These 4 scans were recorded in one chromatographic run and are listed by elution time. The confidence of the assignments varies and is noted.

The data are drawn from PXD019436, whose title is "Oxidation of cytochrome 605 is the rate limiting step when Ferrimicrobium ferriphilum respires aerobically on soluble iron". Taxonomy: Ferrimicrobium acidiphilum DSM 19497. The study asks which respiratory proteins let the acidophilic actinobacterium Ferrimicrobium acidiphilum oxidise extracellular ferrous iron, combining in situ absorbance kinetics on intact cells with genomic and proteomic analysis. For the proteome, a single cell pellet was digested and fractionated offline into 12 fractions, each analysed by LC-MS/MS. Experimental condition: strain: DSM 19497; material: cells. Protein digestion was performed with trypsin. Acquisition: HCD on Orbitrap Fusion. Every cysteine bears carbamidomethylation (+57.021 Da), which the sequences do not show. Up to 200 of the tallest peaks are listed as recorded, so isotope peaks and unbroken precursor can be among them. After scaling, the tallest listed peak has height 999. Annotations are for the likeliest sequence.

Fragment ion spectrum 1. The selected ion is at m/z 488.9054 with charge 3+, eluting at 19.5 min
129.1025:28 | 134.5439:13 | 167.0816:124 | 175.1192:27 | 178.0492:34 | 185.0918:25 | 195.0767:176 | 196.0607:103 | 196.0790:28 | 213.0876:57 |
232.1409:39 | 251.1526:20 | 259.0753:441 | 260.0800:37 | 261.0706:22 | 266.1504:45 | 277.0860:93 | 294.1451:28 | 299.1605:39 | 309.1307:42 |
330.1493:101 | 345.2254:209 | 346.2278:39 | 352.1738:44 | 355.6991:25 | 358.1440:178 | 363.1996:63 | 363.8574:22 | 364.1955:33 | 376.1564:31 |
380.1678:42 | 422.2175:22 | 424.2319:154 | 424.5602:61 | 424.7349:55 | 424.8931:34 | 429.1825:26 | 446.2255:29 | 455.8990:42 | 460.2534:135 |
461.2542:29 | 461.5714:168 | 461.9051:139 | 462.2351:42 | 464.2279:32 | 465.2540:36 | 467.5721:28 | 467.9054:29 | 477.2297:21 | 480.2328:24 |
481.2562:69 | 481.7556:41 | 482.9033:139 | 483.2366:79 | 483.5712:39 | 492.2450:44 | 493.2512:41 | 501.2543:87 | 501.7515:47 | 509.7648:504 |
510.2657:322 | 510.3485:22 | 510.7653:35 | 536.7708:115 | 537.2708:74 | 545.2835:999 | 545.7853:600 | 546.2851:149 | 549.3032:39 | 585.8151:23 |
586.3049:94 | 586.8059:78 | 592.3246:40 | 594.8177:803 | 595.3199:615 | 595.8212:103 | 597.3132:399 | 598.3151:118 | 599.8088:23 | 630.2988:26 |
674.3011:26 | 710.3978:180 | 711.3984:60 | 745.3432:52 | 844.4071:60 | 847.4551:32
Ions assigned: 175.1192 is y1 | 232.1409 is y2 | 345.2254 is y3 | 460.2534 is y4 | 597.3132 is y5 | 299.1605 is y5²⁺ | 710.3978 is y6 | 355.6991 is y6²⁺ | 847.4551 is y7 | 424.2319 is y7²⁺ | 481.2562 is y8²⁺ | 509.7648 is y9²⁺ | 545.2835 is y10²⁺ | 363.8574 is y10³⁺ | 594.8177 is y11²⁺ | 277.0860 is b2 | 376.1564 is b3 | 501.2543 is y9-NH3²⁺ | 536.7708 is y10-NH3²⁺ | 585.8151 is y11-H2O²⁺ | 586.3049 is y11-NH3²⁺ | 213.0876 is b2-CH4SO | 259.0753 is b2-H2O | 358.1440 is b3-H2O | 429.1825 is b4-H2O | 467.5721 is parent-CH4SO³⁺ | 482.9033 is parent-H2O³⁺ | 251.1526 is HL internal | 309.1307 is GNH internal | 380.1678 is AGNH internal | 422.2175 is GNHL internal | 260.0800 is b2-H2O iso1 | 346.2278 is y3 iso1 | 424.7349 is y7²⁺ iso1 | 461.2542 is y4 iso1 | 467.9054 is parent-CH4SO³⁺ iso1 | 481.7556 is y8²⁺ iso1 | 483.2366 is parent-H2O³⁺ iso1 | 483.5712 is parent-H2O³⁺ iso2 | 501.7515 is y9-NH3²⁺ iso1 | 510.2657 is y9²⁺ iso1 | 510.7653 is y9²⁺ iso2 | 537.2708 is y10-NH3²⁺ iso1 | 545.7853 is y10²⁺ iso1 | 546.2851 is y10²⁺ iso2 | 586.8059 is y11-NH3²⁺ iso1 | 595.3199 is y11²⁺ iso1 | 595.8212 is y11²⁺ iso2 | 598.3151 is y5 iso1 | 711.3984 is y6 iso1
Peptide call: EM(+15.99)VAGNHLHDIGR
Match probability: 99%
Calculated mass: 1463.6939 Da | Intensity explained: 80% | Order taken from the database: E1-M2

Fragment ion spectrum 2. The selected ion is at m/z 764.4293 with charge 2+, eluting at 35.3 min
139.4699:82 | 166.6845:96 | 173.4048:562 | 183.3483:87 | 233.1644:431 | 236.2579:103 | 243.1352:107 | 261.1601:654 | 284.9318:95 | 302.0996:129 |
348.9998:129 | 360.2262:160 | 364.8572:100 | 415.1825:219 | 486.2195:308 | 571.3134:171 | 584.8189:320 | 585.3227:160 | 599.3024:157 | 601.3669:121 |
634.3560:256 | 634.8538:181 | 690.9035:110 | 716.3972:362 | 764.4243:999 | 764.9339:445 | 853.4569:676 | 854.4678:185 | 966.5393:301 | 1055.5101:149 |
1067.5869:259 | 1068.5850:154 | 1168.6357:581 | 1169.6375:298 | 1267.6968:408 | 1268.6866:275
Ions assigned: 601.3669 is y5 | 716.3972 is y6 | 853.4569 is y7 | 966.5393 is y8 | 1067.5869 is y9 | 1168.6357 is y10 | 584.8189 is y10²⁺ | 1267.6968 is y11 | 634.3560 is y11²⁺ | 690.9035 is y12²⁺ | 261.1601 is b2 | 360.2262 is b3 | 233.1644 is a2 | 585.3227 is y10²⁺ iso1 | 634.8538 is y11²⁺ iso1 | 854.4678 is y7 iso1 | 1068.5850 is y9 iso1 | 1169.6375 is y10 iso1
Peptide call: FLVTTLHDLNNLK
Match probability: 99%
Calculated mass: 1526.8457 Da | Intensity explained: 57% | Order taken from the database: L9-K13

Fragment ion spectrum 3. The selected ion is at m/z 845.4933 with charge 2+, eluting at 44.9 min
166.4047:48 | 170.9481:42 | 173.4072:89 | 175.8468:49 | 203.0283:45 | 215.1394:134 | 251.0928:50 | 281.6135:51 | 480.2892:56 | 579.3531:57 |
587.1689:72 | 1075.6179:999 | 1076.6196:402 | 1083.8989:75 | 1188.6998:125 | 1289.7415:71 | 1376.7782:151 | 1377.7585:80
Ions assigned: 1075.6179 is y10 | 1188.6998 is y11 | 1289.7415 is y12 | 1376.7782 is y13 | 215.1394 is b2 | 1076.6196 is y10 iso1
Peptide call: TLVSTLPVYLNALTGK
Match probability: 90%
Calculated mass: 1688.9713 Da | Intensity explained: 72% | Order taken from the database: T1-L2, P7-K16

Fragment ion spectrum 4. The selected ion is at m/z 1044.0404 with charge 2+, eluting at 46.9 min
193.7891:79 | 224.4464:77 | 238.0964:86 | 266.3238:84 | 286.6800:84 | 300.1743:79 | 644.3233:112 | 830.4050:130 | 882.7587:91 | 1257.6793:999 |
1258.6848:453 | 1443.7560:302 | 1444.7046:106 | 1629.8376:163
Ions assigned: 1257.6793 is y12 | 1443.7560 is y13 | 1629.8376 is y14 | 644.3233 is b5 | 830.4050 is b6 | 1258.6848 is y12 iso1
Peptide call: IACLWWPASNSEALSLLR
Match probability: 60%